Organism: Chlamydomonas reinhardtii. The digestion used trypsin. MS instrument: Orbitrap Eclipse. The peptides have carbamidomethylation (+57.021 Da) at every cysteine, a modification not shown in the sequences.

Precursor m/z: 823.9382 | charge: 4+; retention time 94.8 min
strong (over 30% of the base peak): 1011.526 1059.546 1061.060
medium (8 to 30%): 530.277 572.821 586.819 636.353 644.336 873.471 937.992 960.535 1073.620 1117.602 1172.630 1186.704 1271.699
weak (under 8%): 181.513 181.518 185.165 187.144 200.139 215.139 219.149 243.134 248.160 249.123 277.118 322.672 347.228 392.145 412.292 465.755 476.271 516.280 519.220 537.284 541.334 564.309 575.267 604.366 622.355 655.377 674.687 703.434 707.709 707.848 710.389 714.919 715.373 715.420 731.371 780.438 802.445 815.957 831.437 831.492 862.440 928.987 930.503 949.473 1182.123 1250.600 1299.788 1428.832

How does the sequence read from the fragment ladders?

The neutral mass is 3291.724 Da for the 4+ precursor at m/z 823.9382.

Beginning at water plus a proton (19.018), read the y ions from the C-terminus:
y2 248.160: +229.142 = a gap consistent with K + T
y3 347.228: +99.068 = V
y4 476.271: +129.043 = E
y5 604.366: +128.095 = K
y6 703.434: +99.068 = V
y7 831.492: +128.058 = Q
y8 960.535: +129.043 = E
y9 1073.620: +113.085 = L/I
y10 1186.704: +113.084 = L/I
y11 1299.788: +113.084 = L/I
y12 1428.832: +129.044 = E
Subtracting the last y ion from MH+: 1863.90 = a gap, left open

b ladder, starting at 1.007 for a proton, read from the N-terminus:
b2 200.139: +199.132 = a gap consistent with A + K
b4 412.292: +212.153 = a gap consistent with L/I + V
b5 541.334: +129.042 = E
b 655.377: +114.043 = a mass that would fit N, or G + G
b 802.445: +147.068 = F
b 930.503: +128.058 = Q
b 1059.546: +129.043 = E
b 1172.630: +113.084 = L/I
b 1271.699: +99.069 = V

From b 1271.699, y 1428.832 and the neutral mass: 593.21 = a gap, left open

Reading, N- to C-terminus: [gap 199.132][gap 212.153]E[gap 114.043]FQELV[gap 593.21]ELLLEQVKEV[gap 229.142] (unresolved stretches are given as masses). Each L may be isoleucine.

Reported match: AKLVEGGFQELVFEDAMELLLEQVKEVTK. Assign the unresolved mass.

Gap 199.132 -> AK (199.132)
Gap 212.153 -> LV (212.152)
Gap 114.043 -> GG (114.043)
Gap 593.21 -> FEDAM (593.216)
Gap 229.142 -> TK (229.143)
Peptide mass: 3291.731 Da (calculated).

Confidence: 99%
Fragment assignments: y2 (248.160); y3 (347.228); y4 (476.271); y5 (604.366); y6 (703.434); y7 (831.492); y8 (960.535); y9 (1073.620); y10 (1186.704); y11 (1299.788); y12 (1428.832); y12²⁺ (714.919); y13²⁺ (780.438); y14²⁺ (815.957); y15²⁺ (873.471); y16²⁺ (937.992); y17²⁺ (1011.526); y17³⁺ (674.687); y18²⁺ (1061.060); y18³⁺ (707.709); y19²⁺ (1117.602); y20²⁺ (1182.123); b2 (200.139); b4 (412.292); b5 (541.334); b7 (655.377); b8 (802.445); b9 (930.503); b9²⁺ (465.755); b10 (1059.546); b10²⁺ (530.277); b11 (1172.630); b11²⁺ (586.819); b12 (1271.699); b12²⁺ (636.353); y16-H2O²⁺ (928.987); internal EL-CO (215.139); internal EL (243.134); internal FE-CO (249.123); internal FE (277.118); internal FED (392.145); y12²⁺ iso1 (715.420)